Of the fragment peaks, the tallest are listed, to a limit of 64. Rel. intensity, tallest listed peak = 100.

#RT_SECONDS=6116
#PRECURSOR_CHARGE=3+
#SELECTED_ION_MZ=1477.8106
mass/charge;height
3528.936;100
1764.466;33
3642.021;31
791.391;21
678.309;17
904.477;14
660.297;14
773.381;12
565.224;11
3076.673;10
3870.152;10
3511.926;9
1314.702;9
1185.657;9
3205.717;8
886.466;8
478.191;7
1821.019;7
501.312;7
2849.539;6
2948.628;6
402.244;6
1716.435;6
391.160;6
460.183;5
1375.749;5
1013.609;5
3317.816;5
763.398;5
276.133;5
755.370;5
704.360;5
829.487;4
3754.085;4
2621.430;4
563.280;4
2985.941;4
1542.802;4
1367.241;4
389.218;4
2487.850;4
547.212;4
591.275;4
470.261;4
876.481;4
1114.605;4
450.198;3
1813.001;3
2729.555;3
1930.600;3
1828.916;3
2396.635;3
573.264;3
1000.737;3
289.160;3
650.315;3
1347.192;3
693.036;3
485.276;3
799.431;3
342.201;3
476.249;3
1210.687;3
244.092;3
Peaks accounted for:
y2	289.160
y3	402.244
y4	501.312
y7	829.487
y9	1013.609
y11	1185.657
y12	1314.702
y14	1542.802
y22++	1210.687
y24	2621.430
y30	3317.816
y32++	1764.466
y33++	1821.019
y34	3754.085
b5	563.280
b6	678.309
b7	791.391
b8	904.477
b10	1114.605
y14-NH3++	763.398
b6-H2O	660.297
b7-H2O	773.381
b8-H2O	886.466
a6	650.315
a8	876.481
internal GDA	244.092
internal DIL	342.201
internal FQD	391.160
internal SSFQ	450.198
internal QDIL	470.261
internal SFQD	478.191
Rank 1: ISSFQDILPLLEQVVQSNRPILIVADEVEGDALTNIVLNR (90%)
PTMs: none
Elemental formula: C197H328N52O63
Calculated monoisotopic mass: 4430.4061 Da
Precursor mass error: +0.9 ppm
Bonds covered: 15 of 39
Observed mass: 4430.410 Da
Order not fixed by the main ion series: I1-Q5, P9-L10, L11-Q16, S17-N18, R19-D26, E27-V28, G30-D31, A32-L33, T34-I36, N39-R40

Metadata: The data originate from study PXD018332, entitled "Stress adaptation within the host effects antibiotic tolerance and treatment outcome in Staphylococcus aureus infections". Species sampled: Staphylococcus aureus. Experimental condition: extract: insoluble protein fraction, trypsin digest. Protease used: trypsin. The experiment used Q Exactive as its mass spectrometer.